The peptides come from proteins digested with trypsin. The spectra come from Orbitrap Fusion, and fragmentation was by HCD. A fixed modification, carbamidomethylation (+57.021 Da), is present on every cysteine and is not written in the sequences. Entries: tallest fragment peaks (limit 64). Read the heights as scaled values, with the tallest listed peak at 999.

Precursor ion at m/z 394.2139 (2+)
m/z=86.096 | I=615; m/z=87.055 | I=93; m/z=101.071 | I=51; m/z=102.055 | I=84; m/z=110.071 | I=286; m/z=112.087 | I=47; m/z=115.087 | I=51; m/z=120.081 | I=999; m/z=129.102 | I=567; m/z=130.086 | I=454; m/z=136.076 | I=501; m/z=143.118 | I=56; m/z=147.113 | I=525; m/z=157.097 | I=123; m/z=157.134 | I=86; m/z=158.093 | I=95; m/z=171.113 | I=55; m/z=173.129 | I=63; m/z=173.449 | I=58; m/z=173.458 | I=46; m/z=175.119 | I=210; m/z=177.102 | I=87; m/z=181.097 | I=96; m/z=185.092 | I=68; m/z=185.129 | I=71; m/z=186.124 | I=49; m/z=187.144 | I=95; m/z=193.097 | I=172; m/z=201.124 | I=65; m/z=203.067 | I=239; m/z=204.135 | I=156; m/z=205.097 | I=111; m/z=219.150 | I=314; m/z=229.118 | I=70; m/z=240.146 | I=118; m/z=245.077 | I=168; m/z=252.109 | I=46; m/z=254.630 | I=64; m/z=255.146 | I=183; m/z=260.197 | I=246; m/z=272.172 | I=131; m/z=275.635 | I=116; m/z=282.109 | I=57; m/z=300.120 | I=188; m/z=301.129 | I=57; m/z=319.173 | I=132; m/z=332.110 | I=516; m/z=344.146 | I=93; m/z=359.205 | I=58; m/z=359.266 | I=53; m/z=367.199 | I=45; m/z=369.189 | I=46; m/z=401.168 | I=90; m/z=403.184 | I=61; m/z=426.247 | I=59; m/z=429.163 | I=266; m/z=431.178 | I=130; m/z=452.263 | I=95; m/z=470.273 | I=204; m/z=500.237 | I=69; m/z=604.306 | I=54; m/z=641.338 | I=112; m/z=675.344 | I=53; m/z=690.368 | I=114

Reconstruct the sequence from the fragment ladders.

From precursor m/z 394.2139 and charge 2+, the neutral mass comes to 786.413 Da.

The y ions, taken from the C-terminus, build up from water plus a proton (19.018):
y1 147.113: +128.095 = K
y2 260.197: +113.084 = L/I
y3 359.266: +99.069 = V
y ion 690.368: +331.102 = a gap, left open
How far from the last y ion to MH+? 97.05 = P

The b series goes from the N-terminus, and its starting value is a proton (1.007):
b2 185.092: +184.085 = tentatively P + S, order unknown
b3 300.120: +115.028 = D
b4 429.163: +129.043 = E
Going from the last b ion to the whole peptide (MH+ minus water): 340.25 = a gap, left open

Given the precursor mass, the b ion at 185.092 and the y ion at 690.368 break bonds that are 87.03 apart: S

The match is PSDEVLK (calculated mass 786.412 Da). Caveat: nothing in these steps tells L from I.

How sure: 99%
Explained peaks: 147.113 [y1], 260.197 [y2], 359.266 [y3], 690.368 [y6], 185.092 [b2], 300.120 [b3], 429.163 [b4], 129.102 [y1-H2O], 130.086 [y1-NH3], 282.109 [b3-H2O], 157.097 [a2], 401.168 [a4], 332.110 [int SDE], 344.146 [int DEV], 431.178 [int SDEV], 86.096 [Imm-L/I], 102.055 [Imm-E]